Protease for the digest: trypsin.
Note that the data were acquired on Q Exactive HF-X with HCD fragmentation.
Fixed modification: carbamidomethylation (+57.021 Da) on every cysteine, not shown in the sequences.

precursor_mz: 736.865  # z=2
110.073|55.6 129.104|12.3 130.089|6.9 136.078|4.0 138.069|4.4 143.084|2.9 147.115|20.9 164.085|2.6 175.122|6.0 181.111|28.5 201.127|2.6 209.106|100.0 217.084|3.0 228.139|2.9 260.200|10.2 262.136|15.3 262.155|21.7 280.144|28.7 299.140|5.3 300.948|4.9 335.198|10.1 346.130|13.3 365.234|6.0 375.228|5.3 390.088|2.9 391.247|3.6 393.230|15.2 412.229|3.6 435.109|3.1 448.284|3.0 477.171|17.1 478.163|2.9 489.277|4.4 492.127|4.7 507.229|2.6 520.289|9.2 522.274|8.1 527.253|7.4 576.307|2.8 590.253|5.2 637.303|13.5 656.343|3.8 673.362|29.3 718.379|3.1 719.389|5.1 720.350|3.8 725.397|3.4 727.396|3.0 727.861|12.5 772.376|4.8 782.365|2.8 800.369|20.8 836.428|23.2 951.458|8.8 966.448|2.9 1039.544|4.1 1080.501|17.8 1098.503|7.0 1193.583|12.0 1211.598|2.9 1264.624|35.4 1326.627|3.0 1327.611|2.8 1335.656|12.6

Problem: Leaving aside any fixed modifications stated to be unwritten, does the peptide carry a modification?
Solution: No, nothing to report.

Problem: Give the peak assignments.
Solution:
| m/z | ion |
|---|---|
| 147.115 | y1 |
| 375.228 | y3 |
| 489.277 | y4 |
| 576.307 | y5 |
| 673.362 | y6 |
| 836.428 | y7 |
| 951.458 | y8 |
| 1080.501 | y9 |
| 1193.583 | y10 |
| 1264.624 | y11 |
| 1335.656 | y12 |
| 209.106 | b2 |
| 280.144 | b3 |
| 393.230 | b4 |
| 522.274 | b5 |
| 637.303 | b6 |
| 800.369 | b7 |
| 1098.503 | b10 |
| 1211.598 | b11 |
| 1326.627 | b12 |
| 129.104 | y1-H2O |
| 130.089 | y1-NH3 |
| 262.136 | b3-H2O |
| 782.365 | b7-H2O |
| 966.448 | b9-H2O |
| 181.111 | a2 |
| 365.234 | a4 |
| 772.376 | a7 |
| 727.861 | parent-H2O^2 |
| 143.084 | internal AA |
| 228.139 | internal NI |
| 299.140 | internal PSN |
| 527.253 | internal PSNID |
| 110.073 | imm(H) |
| 136.078 | imm(Y) |

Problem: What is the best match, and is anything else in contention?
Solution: HAAIEDYPSNIDK
ID confidence: 0.99
Lower-ranked matches: n/a

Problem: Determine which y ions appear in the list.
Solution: y1, y3, y4, y5, y6, y7, y8, y9, y10, y11 and y12.

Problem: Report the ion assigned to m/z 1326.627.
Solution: It is b12 at m/z 1326.627: the first 12 residues (HAAIEDYPSNID), charge 1+.

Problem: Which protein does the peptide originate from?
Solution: DUF1846 domain-containing protein (BTBSAS_50129, A0A1D2LNM7, Brochothrix thermosphacta), residues 139 to 151.

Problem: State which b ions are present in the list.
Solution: b2, b3, b4, b5, b6, b7, b10, b11 and b12.